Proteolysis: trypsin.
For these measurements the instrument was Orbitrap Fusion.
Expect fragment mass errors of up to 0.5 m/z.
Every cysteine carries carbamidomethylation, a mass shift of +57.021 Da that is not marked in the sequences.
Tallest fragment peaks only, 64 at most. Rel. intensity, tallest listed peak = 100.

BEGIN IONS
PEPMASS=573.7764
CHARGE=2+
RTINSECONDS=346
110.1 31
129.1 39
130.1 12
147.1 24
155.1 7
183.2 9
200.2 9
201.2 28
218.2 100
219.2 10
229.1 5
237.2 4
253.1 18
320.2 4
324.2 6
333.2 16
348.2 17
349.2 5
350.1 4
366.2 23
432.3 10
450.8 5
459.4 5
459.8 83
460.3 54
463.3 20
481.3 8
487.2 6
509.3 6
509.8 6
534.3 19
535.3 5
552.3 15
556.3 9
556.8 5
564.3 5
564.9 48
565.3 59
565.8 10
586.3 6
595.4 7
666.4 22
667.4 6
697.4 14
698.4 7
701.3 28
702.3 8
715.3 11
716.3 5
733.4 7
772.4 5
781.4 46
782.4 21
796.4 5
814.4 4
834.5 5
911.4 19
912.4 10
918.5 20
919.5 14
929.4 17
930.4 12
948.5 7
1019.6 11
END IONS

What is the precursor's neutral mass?
(m/z − 1.00728) × 2 = 1145.538 Da.

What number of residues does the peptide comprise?
The peptide has 10 residues.

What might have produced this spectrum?
EVHDAYVDAK (prob. 99%)

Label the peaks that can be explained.
H immonium (110.1), y1-H2O (129.1), y1 (147.1), y2-H2O (200.2), a2 or y2-NH3 (201.2), y2 (218.2), b2 (229.1), y3 (333.2), b3-H2O (348.2), b3 (366.2), y4 (432.3), y8-H2O 2+ (450.8), y8 2+ (459.8), b4-H2O (463.3), b4 (481.3), y9 2+ (509.3), b5-H2O (534.3), b5 (552.3), precursor-H2O 2+ (564.9), y5 (595.4), y6 (666.4), y6 M+1 (667.4), b6-H2O (697.4), b6 (715.3), b6 M+1 (716.3), y7 (781.4), y7 M+1 (782.4), b7-H2O (796.4), b7 (814.4), b8-H2O (911.4), b8-H2O M+1 (912.4), y8 (918.5), y8 M+1 (919.5), b8 (929.4), b8 M+1 (930.4)